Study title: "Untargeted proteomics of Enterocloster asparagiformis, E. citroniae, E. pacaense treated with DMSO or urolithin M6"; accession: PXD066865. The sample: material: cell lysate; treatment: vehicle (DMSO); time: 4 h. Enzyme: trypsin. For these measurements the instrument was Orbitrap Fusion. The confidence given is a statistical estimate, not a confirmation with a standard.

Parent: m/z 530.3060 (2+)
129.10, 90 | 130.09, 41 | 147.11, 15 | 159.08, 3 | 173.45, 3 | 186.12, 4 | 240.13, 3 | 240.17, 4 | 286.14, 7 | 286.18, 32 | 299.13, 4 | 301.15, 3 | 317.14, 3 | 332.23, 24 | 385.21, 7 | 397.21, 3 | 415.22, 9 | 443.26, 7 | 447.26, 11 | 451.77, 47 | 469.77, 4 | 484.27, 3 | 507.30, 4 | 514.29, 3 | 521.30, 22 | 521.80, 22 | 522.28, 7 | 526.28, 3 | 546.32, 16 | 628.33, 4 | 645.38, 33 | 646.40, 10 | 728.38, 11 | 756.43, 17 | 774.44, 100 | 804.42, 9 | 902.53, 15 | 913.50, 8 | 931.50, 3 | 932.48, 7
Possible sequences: unknown
Observed mass: 1058.597 Da